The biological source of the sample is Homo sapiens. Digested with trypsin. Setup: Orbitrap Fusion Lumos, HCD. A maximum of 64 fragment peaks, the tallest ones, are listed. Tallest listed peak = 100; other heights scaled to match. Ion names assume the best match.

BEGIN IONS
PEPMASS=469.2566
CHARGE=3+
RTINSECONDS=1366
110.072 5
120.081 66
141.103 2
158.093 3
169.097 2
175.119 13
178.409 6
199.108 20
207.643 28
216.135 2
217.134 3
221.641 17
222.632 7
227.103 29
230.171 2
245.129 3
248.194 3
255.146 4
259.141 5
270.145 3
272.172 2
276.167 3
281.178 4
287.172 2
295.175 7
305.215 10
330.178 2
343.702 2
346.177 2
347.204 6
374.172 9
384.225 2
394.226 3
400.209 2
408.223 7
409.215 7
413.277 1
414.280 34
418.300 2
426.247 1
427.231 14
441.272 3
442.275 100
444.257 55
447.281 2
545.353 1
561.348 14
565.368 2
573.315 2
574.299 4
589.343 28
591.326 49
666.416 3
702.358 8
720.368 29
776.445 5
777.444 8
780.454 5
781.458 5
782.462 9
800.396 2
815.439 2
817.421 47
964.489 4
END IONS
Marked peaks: [(110.072, "H immonium"), (120.081, "F immonium"), (141.103, "int(PA-CO)"), (158.093, "y1-NH3"), (169.097, "int(PA)"), (175.119, "y1"), (199.108, "int(PE-CO)"), (217.134, "int(FP-CO)"), (221.641, "b1^2+"), (222.632, "y4^2+"), (227.103, "int(PE)"), (245.129, "int(FP)"), (259.141, "y2-NH3"), (270.145, "int(PAT)"), (276.167, "y2"), (295.175, "b2^2+"), (305.215, "intact tag"), (330.178, "y3-NH3"), (343.702, "b3^2+"), (347.204, "y3"), (374.172, "int(FPE)"), (400.209, "y7-H2O^2+"), (408.223, "b4^2+"), (409.215, "y7^2+"), (414.280, "a1"), (426.247, "y4-H2O"), (427.231, "y4-NH3"), (442.275, "b1"), (444.257, "y4"), (561.348, "a2"), (573.315, "y5-H2O"), (574.299, "y5-NH3"), (589.343, "b2"), (591.326, "y5"), (702.358, "y6-H2O"), (720.368, "y6"), (800.396, "y7-NH3"), (815.439, "b4"), (817.421, "y7"), (964.489, "y8")]
Putative peptide: [TMTpro]-HFPEFPATR
Confidence: 0.99
Formula: C60[13C]7H97N15[15N]2O16
Precursor mass error: +0.4 ppm
Matched intensity: 86%
Backbone bonds with an ion: 8 of 8
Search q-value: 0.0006
Protein match: Coiled-coil domain-containing protein 50 (CCDC50, Q8IVM0)
Observed mass: 1404.748 Da
Stretches of unproven order: none